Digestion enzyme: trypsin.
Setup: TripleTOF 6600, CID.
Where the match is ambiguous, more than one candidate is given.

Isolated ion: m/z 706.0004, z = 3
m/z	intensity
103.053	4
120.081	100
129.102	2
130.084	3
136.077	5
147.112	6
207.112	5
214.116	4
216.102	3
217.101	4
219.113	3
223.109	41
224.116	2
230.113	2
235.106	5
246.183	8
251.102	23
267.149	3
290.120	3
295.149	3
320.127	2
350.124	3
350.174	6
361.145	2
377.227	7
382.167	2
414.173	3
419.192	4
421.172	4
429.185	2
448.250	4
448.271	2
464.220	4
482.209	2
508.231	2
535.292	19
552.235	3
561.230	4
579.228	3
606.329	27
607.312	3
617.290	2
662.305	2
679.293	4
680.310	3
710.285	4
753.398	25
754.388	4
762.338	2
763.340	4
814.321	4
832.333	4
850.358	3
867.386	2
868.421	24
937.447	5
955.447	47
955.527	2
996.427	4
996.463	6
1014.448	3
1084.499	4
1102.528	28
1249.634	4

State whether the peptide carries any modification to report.
No reportable modification.

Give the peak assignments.
147.112 y1 | 246.183 y2 | 377.227 y3 | 448.250 y4 | 535.292 y5 | 606.329 y6 | 753.398 y7 | 868.421 y8 | 955.447 y9 | 1102.528 y10 | 251.102 b2 | 350.174 b3 | 464.220 b4 | 679.293 b6 | 867.386 b8 | 1014.448 b9 | 129.102 y1-H2O | 130.084 y1-NH3 | 295.149 y6-NH3++ | 937.447 y9-H2O | 1084.499 y10-H2O | 762.338 b7-H2O | 763.340 b7-NH3 | 850.358 b8-NH3 | 996.427 b9-H2O | 223.109 a2 | 207.112 SF-CO internal | 219.113 FA internal | 230.113 QT internal | 235.106 SF internal | 290.120 SAM internal | 421.172 SDFA internal | 120.081 Imm-F | 136.077 Imm-Y

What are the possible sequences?
SYVNSQTSFFSDFASAMVK
Confidence: very strong, 99%

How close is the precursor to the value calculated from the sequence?
m/z (calc) = 705.9946; error = +8.2 ppm.

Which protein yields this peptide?
Peroxidase (A0A803NSN1), residues 275 to 293 (shared; other genes: 1).